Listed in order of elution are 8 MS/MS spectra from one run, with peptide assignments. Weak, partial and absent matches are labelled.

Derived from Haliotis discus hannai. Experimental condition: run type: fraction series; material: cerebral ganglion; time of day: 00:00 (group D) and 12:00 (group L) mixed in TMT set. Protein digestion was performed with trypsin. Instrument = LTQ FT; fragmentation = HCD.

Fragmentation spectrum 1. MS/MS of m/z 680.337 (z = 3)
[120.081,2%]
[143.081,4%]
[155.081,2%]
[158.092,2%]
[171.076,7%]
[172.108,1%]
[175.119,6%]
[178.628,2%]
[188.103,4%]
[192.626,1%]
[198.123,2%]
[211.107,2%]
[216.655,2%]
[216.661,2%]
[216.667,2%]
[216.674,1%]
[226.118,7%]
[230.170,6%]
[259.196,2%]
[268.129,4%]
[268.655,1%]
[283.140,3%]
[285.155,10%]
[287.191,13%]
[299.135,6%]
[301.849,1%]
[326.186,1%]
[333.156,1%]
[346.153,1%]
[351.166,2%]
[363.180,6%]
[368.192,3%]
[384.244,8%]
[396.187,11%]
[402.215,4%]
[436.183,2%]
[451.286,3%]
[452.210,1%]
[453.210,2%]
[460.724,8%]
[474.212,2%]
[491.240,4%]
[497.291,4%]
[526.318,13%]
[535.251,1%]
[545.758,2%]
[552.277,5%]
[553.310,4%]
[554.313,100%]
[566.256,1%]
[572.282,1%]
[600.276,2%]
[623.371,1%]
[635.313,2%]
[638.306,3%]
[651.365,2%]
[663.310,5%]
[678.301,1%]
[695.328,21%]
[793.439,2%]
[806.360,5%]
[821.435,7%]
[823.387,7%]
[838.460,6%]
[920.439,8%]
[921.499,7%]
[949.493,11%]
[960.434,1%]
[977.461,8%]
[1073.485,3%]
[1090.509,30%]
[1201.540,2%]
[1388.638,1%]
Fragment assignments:
554.313  b4
1090.509  y10
695.328  y6
287.191  b1
526.318  a4
949.493  b8
396.187  int(PP[Oxidation]GQ)
920.439  y8
384.244  b2
460.724  y8^2+
977.461  y9
171.076  int(P[Oxidation]G)
226.118  int(PQ)
821.435  b7
823.387  y7
921.499  a8
299.135  int(P[Oxidation]GQ)
363.180  y3
230.170  intact tag
175.119  y1
806.360  y7-17
491.240  y4
143.081  int(P[Oxidation]G-28)
497.291  b3
268.129  int(PP[Oxidation]G)
283.140  int(GPQ)
638.306  y5
1073.485  y10-17
651.365  b5
545.758  y10^2+
155.081  int(GP)
793.439  a7
453.210  int(P[Oxidation]GPQG)
474.212  y4-17
211.107  int(PP[Oxidation])
1201.540  y11-17
158.092  y1-17
259.196  a1
198.123  int(PQ-28)
120.081  F immonium
600.276  int(P[Oxidation]GPQGF)
452.210  y8-17^2+
678.301  y6-17
535.251  int(PP[Oxidation]GPP[Oxidation]G)
566.256  int(P[Oxidation]GPP[Oxidation]GQ)
1388.638  y13
346.153  y3-17
960.434  y9-17
623.371  a5
333.156  int(QGF)
Proposed peptide: [TMT6plex]-GPP[Oxidation]GPP[Oxidation]GQP[Oxidation]GPQGFQGMR, probability 75%; else something else, probability 25%

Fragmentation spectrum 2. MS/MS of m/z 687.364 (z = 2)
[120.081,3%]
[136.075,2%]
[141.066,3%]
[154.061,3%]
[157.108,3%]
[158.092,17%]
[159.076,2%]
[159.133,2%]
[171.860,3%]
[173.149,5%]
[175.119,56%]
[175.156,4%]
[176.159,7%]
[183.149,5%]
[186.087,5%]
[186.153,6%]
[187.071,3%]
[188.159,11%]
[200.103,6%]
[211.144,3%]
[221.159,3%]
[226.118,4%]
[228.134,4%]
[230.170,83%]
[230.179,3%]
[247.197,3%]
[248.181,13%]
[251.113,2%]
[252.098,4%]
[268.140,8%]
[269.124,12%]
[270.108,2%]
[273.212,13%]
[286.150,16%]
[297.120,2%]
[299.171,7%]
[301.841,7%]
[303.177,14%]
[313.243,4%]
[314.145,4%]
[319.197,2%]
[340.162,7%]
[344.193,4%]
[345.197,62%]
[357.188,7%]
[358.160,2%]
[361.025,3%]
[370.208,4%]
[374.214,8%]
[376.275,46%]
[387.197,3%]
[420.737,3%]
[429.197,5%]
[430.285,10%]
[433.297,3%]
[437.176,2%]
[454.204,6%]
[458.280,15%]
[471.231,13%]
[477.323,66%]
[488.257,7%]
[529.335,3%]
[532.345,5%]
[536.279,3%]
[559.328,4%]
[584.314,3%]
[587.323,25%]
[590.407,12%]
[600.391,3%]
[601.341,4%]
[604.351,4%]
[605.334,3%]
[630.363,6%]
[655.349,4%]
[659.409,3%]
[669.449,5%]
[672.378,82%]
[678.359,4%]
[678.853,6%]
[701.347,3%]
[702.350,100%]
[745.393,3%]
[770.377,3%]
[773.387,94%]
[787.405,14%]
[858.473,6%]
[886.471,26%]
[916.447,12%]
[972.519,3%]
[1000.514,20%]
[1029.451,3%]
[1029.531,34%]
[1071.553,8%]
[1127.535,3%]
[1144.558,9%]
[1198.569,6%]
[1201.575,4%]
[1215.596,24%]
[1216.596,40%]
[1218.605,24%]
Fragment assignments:
702.350  b4
773.387  b5
230.170  intact tag
672.378  y6
345.197  b1
175.119  y1
1029.531  y9
886.471  b6
587.323  b3
1000.514  b7
158.092  y1-17
286.150  y2-17
458.280  b2
787.405  y7
303.177  y2
471.231  y4-17
916.447  y8
430.285  a2
1071.553  b8
374.214  y3
299.171  int(AIN)
488.257  y4
357.188  y3-17
200.103  int(AQ)
858.473  a6
678.853  parent-17^2+
429.197  int(LEDA)
186.087  int(NA)
559.328  a3
228.134  int(IN)
314.145  int(NAQ)
655.349  y6-17
370.208  int(AINA)
601.341  y5
678.359  parent-18^2+
770.377  y7-17
157.108  y1-18
745.393  a5
187.071  int(DA)
584.314  y5-17
972.519  a7
358.160  int(LED)
159.076  int(DA-28)
Proposed peptide: [TMT6plex]-DLEDAINAQR, probability 99%
Molecular formula: C54[13C]4H97N16[15N]O21 | Calculated mass: 1372.7149 Da | Backbone bonds with an ion: 9 of 9 | Order taken from the database: none

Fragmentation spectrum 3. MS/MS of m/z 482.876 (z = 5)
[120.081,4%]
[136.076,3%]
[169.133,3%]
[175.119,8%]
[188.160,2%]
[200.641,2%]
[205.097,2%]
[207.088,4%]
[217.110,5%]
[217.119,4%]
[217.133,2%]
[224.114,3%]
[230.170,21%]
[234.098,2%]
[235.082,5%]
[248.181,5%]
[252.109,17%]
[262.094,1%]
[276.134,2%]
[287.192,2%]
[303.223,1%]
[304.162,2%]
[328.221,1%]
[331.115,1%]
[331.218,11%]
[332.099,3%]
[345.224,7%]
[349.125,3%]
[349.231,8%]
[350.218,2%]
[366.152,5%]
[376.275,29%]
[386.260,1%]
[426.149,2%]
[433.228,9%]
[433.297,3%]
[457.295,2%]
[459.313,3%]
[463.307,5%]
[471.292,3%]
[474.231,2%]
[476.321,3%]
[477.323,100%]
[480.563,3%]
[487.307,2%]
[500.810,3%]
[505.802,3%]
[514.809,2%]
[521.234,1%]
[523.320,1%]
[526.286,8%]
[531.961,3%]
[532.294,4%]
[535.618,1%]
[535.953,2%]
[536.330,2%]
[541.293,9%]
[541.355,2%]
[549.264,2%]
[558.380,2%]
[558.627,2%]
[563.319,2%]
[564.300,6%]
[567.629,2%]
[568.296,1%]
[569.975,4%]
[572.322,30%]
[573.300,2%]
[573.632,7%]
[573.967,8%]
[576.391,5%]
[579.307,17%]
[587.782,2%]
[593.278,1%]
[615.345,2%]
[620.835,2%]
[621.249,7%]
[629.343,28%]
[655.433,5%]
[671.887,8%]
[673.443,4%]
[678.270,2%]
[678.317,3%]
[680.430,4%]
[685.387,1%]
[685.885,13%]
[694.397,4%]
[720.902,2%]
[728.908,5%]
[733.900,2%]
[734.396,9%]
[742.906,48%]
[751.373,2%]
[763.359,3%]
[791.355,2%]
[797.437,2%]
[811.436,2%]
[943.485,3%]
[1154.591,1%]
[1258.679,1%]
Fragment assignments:
477.323  y2
742.906  b11^2+
572.322  b8^2+
376.275  y1
629.343  b9^2+
230.170  intact tag
252.109  int(NH)
579.307  b13^3+
685.885  b10^2+
331.218  b1
541.293  b12^3+
734.396  y11^2+
349.231  b4^2+
655.433  y4-18
366.152  int(NHN)
576.391  y3
120.081  F immonium
680.430  b4-17
673.443  y4
459.313  y2-18
505.802  b7-18^2+
471.292  b6^2+
224.114  int(NH-28)
811.436  b12^2+
558.380  y3-18
541.355  b3
733.900  b11-18^2+
514.809  b7^2+
620.835  b9-17^2+
563.319  b8-18^2+
303.223  a1
328.221  y4-18^2+
Proposed peptide: [TMT6plex]-TPLRPFSDNINHNPVTK[TMT6plex] with an M+2 precursor, probability 99%
Molecular formula: C102[13C]8H176N28[15N]2O30 | Calculated mass: 2407.3378 Da | Backbone bonds with an ion: 14 of 16 | Order taken from the database: P2-L3, P5-F6

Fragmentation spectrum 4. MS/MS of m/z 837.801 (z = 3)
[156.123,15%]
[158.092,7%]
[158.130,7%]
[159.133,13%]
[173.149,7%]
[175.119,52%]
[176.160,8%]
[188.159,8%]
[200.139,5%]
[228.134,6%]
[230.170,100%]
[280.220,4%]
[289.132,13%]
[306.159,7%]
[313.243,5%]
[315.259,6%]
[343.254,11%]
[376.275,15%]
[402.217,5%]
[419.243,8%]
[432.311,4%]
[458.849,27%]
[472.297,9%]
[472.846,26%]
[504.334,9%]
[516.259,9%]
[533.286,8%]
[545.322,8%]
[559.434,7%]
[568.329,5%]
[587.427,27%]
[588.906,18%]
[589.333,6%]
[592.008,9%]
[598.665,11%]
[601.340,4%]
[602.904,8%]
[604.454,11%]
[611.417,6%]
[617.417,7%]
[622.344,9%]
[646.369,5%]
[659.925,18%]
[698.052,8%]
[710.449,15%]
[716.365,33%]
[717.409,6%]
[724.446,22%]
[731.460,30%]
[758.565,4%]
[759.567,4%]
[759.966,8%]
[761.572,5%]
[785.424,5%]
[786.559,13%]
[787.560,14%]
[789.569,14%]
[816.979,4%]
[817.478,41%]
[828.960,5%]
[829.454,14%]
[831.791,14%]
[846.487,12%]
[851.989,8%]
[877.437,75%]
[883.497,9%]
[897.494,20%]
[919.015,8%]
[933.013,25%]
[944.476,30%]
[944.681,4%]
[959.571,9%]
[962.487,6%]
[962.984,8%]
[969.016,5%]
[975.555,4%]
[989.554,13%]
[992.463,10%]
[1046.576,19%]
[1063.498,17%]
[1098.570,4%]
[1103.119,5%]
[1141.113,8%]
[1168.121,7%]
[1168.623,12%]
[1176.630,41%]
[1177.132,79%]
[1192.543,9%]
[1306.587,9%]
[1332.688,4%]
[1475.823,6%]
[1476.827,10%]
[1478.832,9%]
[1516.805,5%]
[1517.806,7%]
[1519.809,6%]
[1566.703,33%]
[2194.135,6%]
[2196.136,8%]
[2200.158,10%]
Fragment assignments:
230.170  intact tag
877.437  y7
175.119  y1
817.478  b8^2+
1566.703  y13
587.427  b1
472.846  b2^2+
933.013  b10^2+
724.446  b6^2+
897.494  b9^2+
1046.576  b12^2+
659.925  b5^2+
1063.498  y9
831.791  parent-17^3+
989.554  b11^2+
289.132  y2-17
992.463  y8
1192.543  y10
516.259  y4-17
1306.587  y11
759.966  b7^2+
533.286  y4
602.904  b4^2+
419.243  y3
962.984  y14^2+ isotope
158.092  y1-17
306.159  y2
559.434  a1
717.409  y6
228.134  int(IN)
962.487  y14^2+
646.369  y5
402.217  y3-17
1103.119  b13^2+
200.139  int(IN-28)
944.681  b2
Proposed peptide: [TMT6plex]-K[TMT6plex]K[TMT6plex]PYNEADC[Carbamidomethyl]AINLMR with an M+1 precursor, probability 99%
Molecular formula: C101[13C]12H187N26[15N]3O30S2 | Calculated mass: 2509.3754 Da | Backbone bonds with an ion: 13 of 14 | Order taken from the database: P3-Y4

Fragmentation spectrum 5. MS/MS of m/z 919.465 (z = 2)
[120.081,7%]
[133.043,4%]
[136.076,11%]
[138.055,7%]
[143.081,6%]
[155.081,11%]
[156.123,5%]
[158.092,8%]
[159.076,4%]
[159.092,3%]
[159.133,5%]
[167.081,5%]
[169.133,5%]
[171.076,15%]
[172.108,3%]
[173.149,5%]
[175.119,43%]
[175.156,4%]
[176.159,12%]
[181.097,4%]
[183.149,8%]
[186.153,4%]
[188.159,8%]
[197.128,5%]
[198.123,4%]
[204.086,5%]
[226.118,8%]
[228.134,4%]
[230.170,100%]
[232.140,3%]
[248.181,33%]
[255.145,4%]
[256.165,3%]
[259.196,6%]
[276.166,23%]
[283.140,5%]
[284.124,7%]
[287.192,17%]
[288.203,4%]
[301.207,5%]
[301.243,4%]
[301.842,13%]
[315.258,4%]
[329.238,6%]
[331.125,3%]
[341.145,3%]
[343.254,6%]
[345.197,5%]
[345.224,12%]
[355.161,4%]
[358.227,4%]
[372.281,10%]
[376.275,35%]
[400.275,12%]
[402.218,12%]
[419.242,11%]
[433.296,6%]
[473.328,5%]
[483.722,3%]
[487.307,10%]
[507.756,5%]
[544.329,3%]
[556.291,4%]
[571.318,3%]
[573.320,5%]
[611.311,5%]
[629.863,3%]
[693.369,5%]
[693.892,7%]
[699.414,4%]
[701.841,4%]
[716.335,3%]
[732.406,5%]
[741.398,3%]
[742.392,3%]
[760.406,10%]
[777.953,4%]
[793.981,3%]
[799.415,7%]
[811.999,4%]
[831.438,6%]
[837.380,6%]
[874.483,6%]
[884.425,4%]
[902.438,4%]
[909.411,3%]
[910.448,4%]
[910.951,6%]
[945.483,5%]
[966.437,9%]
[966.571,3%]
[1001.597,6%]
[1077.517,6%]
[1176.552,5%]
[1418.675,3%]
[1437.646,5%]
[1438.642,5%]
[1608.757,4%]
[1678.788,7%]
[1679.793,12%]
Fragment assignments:
230.170  intact tag
175.119  y1
287.192  b1
400.275  b2
402.218  y3-17
419.242  y3
487.307  b3
372.281  a2
760.406  b6
158.092  y1-17
1077.517  y9
259.196  a1
831.438  b7
910.951  parent-17^2+ isotope
945.483  b8
1438.642  y13 isotope
732.406  y6
1437.646  y13
1176.552  b10
133.043  C(cam) immonium
910.448  parent-17^2+
742.392  b6-18
1418.675  b12
544.329  b4
Proposed peptide: [TMT6plex]-GLSGSEANC[Carbamidomethyl]AIELMR with an M+1 precursor, probability 98%
Molecular formula: C72[13C]4H130N21[15N]O26S2 | Calculated mass: 1835.9073 Da | Backbone bonds with an ion: 11 of 14 | Order taken from the database: S5-E6, I11-E12, L13-M14

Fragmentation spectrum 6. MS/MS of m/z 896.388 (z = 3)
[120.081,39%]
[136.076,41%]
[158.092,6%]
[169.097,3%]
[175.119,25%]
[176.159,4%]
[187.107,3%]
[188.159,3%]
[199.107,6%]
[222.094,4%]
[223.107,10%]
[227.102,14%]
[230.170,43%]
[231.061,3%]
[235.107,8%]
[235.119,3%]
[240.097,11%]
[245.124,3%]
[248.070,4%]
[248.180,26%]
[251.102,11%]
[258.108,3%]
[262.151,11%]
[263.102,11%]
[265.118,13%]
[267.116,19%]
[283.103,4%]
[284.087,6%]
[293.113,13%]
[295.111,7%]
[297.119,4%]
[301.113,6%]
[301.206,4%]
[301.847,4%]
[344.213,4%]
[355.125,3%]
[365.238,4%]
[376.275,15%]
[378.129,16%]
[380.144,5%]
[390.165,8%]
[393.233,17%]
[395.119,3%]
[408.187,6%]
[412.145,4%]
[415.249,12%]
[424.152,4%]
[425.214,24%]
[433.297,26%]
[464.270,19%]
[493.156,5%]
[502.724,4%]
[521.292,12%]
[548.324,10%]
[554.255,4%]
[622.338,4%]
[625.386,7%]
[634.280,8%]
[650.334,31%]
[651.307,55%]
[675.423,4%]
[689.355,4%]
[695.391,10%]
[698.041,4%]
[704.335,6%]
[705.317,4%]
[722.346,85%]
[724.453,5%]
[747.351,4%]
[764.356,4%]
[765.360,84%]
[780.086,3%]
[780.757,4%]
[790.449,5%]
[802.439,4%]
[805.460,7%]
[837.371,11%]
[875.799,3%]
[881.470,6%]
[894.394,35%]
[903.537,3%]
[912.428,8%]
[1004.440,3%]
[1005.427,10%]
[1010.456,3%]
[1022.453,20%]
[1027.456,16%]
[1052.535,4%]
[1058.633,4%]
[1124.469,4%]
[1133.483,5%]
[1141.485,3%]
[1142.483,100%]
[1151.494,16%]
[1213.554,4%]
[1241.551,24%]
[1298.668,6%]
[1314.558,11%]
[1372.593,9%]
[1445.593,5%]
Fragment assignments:
1142.483  b8
722.346  y6
765.360  b5
651.307  y5
230.170  intact tag
136.076  Y immonium
120.081  F immonium
894.394  y8
650.334  b4
175.119  y1
425.214  y3
1241.551  b9
1022.453  y9
267.116  int(MY-28)
464.270  b2
393.233  b1
378.129  int(DFD)
1027.456  b7
1151.494  y10
227.102  int(PE)
293.113  int(YE)
265.118  int(YE-28)
521.292  b3
263.102  int(DF)
1314.558  y11
251.102  int(YS)
262.151  y2
240.097  int(EQ-18)
837.371  y7
223.107  int(YS-28)
1005.427  y9-17
1372.593  b10
390.165  int(PEY)
235.107  int(DF-28)
634.280  y5-17
912.428  b6
295.111  int(MY)
301.113  int(QGD)
158.092  y1-17
704.335  y6-18
199.107  int(PE-28)
408.187  y3-17
380.144  int(EYS)
493.156  int(DFDD)
1445.593  y12
1133.483  y10-18
747.351  b5-18
365.238  a1
705.317  y6-17
502.724  y9-18^2+
424.152  int(MYE)
554.255  y4
1213.554  a9
1124.469  b8-18
622.338  a4
1004.440  y9-18
245.124  y2-17
231.061  int(DD)
169.097  int(AP)
258.108  int(EQ)
Proposed peptide: [TMT6plex]-YAGEDFDDVMYEQGDAPEYSR with an M+1 precursor, probability 99%
Molecular formula: C114[13C]4H165N26[15N]O43S | Calculated mass: 2685.1380 Da | Backbone bonds with an ion: 20 of 20 | Order taken from the database: none

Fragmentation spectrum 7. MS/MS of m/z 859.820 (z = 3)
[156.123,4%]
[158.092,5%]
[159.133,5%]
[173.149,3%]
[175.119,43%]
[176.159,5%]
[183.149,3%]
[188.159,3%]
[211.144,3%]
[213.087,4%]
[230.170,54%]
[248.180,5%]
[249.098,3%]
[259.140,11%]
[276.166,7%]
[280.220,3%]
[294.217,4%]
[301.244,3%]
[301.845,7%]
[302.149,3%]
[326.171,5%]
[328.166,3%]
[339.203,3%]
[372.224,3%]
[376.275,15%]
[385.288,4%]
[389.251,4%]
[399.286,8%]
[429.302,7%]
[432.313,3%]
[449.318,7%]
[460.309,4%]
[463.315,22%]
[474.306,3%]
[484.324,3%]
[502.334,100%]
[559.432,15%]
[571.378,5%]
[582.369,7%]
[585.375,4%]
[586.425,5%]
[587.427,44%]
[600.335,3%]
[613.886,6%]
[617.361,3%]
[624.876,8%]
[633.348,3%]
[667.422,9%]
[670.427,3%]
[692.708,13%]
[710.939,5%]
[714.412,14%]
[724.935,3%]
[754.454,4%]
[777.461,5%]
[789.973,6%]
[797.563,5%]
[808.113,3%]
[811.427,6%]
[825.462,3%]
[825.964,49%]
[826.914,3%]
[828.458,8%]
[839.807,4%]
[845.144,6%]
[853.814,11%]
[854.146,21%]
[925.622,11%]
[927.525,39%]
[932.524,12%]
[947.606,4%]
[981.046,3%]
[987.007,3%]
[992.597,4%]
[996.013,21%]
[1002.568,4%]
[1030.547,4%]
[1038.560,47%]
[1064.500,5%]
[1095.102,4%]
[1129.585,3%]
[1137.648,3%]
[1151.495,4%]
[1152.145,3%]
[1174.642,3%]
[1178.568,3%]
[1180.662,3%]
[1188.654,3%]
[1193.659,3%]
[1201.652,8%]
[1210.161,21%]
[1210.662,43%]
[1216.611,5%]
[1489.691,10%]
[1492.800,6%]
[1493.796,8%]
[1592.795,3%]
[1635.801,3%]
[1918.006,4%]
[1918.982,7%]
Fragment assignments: none made
Proposed peptide: unidentified

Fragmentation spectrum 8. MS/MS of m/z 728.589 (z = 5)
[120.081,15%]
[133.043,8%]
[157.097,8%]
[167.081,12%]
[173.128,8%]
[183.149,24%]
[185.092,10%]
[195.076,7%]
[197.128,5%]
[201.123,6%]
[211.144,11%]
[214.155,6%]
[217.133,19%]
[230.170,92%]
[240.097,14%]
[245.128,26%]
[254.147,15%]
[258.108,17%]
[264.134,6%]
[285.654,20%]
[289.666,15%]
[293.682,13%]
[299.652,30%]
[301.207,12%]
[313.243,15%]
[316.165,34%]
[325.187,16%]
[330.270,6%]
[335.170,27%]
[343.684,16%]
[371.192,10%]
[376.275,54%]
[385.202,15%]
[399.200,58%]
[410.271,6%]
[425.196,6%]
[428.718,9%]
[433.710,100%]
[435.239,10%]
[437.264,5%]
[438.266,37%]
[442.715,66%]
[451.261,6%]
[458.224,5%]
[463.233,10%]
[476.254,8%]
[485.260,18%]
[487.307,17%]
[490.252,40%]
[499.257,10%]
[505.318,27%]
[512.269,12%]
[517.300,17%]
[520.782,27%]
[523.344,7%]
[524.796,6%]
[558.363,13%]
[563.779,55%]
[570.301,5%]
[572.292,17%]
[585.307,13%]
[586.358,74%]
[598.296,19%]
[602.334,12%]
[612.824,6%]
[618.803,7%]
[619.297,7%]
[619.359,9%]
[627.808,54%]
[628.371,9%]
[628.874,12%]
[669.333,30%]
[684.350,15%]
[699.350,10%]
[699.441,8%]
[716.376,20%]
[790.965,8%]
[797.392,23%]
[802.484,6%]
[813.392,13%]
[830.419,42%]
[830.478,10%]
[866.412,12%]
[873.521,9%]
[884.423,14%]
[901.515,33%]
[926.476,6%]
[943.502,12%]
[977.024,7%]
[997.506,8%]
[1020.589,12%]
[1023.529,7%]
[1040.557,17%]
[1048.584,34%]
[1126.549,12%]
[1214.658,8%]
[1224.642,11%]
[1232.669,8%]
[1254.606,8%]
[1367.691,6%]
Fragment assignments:
433.710  b6-18^2+
230.170  intact tag
586.358  int(PMK[TMT6plex])
442.715  b6^2+
399.200  b5^2+
563.779  b8^2+
627.808  b9^2+
376.275  y1
830.419  y5
490.252  b7-18^2+
438.266  b2
316.165  int(PFA)
901.515  int(PMK[TMT6plex]PFA)
299.652  b3^2+
669.333  b4
505.318  y2
520.782  y7^2+
335.170  b4^2+
245.128  int(PF)
183.149  int(LP-28)
797.392  b5
716.376  y4
598.296  b3
217.133  int(PF-28)
487.307  y2-18
1040.557  y7
258.108  int(EQ)
325.187  int(PLN)
684.350  b10^2+
120.081  F immonium
240.097  int(EQ-18)
884.423  b6
813.392  y5-17
585.307  y3-17
602.334  y3
866.412  b6-18
167.081  int(PS-18)
301.207  b1
1126.549  b8
943.502  y6
512.269  y7-17^2+
211.144  int(LP)
1224.642  y9
830.478  int(PMK[TMT6plex]PF)
499.257  b7^2+
699.350  y4-17
371.192  int(IEQ)
185.092  int(PS)
463.233  int(PFAF)
997.506  b7
157.097  int(PS-28)
1254.606  b9
133.043  C(cam) immonium
699.441  int(LPMK[TMT6plex])
173.128  int(SI-28)
977.024  b13^2+
1023.529  y7-17
619.297  b9-17^2+
618.803  b9-18^2+
201.123  int(SI)
1367.691  b10
612.824  y9^2+
926.476  y6-17
410.271  a2
570.301  a3
458.224  int(QSIE)
Proposed peptide: [TMT6plex]-AHC[Carbamidomethyl]AQSIEQLPMK[TMT6plex]PFAFPSPLNNN[Ammonia-loss]EK[TMT6plex], probability 50%; else [TMT6plex]-AHC[Carbamidomethyl]AQSIEQLPMK[TMT6plex]PFAFPSPLNN[Ammonia-loss]NEK[TMT6plex], probability 25%; else something else, probability 25%
Same sequence; the site is what is uncertain.